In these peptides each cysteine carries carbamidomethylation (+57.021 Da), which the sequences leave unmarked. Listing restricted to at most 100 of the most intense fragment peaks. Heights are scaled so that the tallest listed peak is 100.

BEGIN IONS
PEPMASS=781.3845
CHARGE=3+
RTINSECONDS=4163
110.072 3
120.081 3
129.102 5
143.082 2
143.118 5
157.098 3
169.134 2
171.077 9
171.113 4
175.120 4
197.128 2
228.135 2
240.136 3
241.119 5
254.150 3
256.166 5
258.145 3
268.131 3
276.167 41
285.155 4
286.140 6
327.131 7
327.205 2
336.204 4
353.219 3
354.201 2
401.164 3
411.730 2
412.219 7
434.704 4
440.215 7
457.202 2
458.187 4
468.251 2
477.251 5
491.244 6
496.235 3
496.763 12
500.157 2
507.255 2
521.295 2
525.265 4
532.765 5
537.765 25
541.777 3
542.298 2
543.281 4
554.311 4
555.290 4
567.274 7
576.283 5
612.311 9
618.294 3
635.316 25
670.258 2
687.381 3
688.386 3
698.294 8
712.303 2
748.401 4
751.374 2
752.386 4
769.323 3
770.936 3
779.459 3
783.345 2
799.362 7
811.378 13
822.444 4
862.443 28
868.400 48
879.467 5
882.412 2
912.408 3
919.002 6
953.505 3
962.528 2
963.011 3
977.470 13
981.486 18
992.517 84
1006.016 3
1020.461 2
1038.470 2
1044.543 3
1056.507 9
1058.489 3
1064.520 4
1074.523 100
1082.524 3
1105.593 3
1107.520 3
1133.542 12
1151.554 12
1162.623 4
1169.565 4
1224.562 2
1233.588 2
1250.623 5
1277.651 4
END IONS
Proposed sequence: VVHCSDLGLTSVPN[Deamidated]NIPFDTR
Estimated probability: 98%
Other candidates: none
PTMs: deamidation on N14; Theoretical neutral mass: 2341.1372 Da; Error: -2.4 ppm; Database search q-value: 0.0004; Organism: Mus musculus; Order taken from the database: V1-H3, S5-D6, P17-D19
Peaks accounted for:
  110.072 Imm-H
  120.081 Imm-F
  143.118 internal-LG-CO
  169.134 internal-VP-CO
  171.113 internal-LG
  175.120 y1
  197.128 internal-VP
  228.135 internal-NI
  276.167 y2
  286.140 internal-DLG
  327.131 internal-PN[Deamidated]N
  336.204 b3
  434.704 b8++
  440.215 internal-PN[Deamidated]NI
  491.244 b9++
  496.235 b4
  500.157 internal-HCSD
  532.765 b10-H2O++
  537.765 y9++
  576.283 b11-H2O++
  618.294 y5-NH3
  635.316 y5
  698.294 b6
  748.401 y6
  811.378 b7
  862.443 y7
  868.400 b8
  977.470 y8
  981.486 b9
  1056.507 y9-H2O
  1064.520 b10-H2O
  1074.523 y9
  1082.524 b10
  1151.554 b11-H2O
  1169.565 b11
  1250.623 b12-H2O

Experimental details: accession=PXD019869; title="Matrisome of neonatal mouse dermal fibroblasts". The origin of the sample is Mus musculus. Sample conditions: material: extracellular matrix deposited by neonatal dermal fibroblasts; genotype: wild type; extract: decellularized matrix, urea solubilized, deglycosylated, Lys-C/trypsin digest. The protease used was trypsin. Acquired on LTQ Orbitrap Velos.